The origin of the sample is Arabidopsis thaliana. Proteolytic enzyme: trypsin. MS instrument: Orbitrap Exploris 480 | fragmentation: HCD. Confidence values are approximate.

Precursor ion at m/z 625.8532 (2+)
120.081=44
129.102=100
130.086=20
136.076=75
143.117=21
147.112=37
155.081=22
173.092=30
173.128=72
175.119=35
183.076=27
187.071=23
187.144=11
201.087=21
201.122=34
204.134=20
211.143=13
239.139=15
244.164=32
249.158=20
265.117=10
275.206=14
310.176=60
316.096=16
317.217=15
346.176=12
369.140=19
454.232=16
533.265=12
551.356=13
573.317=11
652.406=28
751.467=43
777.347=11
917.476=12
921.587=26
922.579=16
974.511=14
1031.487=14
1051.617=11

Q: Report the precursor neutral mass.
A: The value is 1249.692 Da, the product of (m/z − 1.00728) and 2.

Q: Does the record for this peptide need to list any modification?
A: No.

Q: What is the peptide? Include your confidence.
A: EAEGIVTYLKK
Est. probability: 99%
Close rivals: nothing close

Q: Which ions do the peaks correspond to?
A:
147.112,y1+
275.206,y2+
551.356,y4+
652.406,y5+
751.467,y6+
921.587,y8+
201.087,b2+
129.102,y1-H2O+
130.086,y1-NH3+
183.076,b2-H2O+
369.140,b4-H2O+
173.092,a2+
136.076,Y immonium

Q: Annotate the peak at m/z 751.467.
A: Ion: y6+. m/z: 751.467. Corresponds to the last 6 residues (VTYLKK), charge 1+.